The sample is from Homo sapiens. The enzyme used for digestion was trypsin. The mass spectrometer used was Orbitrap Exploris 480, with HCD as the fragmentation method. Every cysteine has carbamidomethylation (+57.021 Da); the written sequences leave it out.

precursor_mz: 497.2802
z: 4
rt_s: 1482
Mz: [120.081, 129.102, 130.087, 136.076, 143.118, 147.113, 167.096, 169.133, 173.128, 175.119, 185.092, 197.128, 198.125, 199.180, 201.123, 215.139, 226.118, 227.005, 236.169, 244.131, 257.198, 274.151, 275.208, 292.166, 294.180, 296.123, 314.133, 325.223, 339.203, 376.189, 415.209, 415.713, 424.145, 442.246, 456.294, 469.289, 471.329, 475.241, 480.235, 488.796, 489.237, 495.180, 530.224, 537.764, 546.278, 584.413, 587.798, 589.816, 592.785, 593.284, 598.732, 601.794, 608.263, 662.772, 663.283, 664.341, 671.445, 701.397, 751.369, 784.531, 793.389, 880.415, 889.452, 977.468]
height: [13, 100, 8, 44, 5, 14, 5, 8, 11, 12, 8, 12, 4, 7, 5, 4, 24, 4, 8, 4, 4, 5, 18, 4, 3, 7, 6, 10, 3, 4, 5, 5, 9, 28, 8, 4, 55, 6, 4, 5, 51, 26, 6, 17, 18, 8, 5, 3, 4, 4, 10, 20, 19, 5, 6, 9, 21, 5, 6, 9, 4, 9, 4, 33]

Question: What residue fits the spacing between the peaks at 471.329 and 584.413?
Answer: The spacing comes out at 113.084. That corresponds to leucine or isoleucine (L/I), residue mass 113.084.

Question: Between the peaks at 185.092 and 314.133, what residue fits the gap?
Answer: The gap is 129.041, which matches glutamate (E), residue mass 129.043.

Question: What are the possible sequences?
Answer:
1. PSEPRPSPEPQISIPVKK [very high, 99%]

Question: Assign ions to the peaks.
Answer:
y1: 147.11
y2: 275.21
y4: 471.33
y4(2+): 236.17
y5: 584.41
y6: 671.45
y7: 784.53
b2: 185.09
b3: 314.13
b6: 664.34
b7: 751.37
b7(2+): 376.19
b9: 977.47
b9(2+): 489.24
b10(2+): 537.76
b11(2+): 601.79
y1-H2O: 129.10
y1-NH3: 130.09
y2-H2O: 257.20
b3-H2O: 296.12
b8-H2O(2+): 415.71
b9-H2O(2+): 480.24
b11-H2O(2+): 592.79
b11-NH3(2+): 593.28
internal-PV-CO: 169.13
internal-IS-CO: 173.13
internal-PV: 197.13
internal-PQ-CO: 198.13
internal-IS: 201.12
internal-PQ: 226.12
internal-PVK: 325.22
internal-PQI: 339.20

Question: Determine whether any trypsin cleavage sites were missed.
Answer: n = 1; after K17.

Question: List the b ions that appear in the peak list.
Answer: b2, b3, b6, b7, b9, b10 and b11.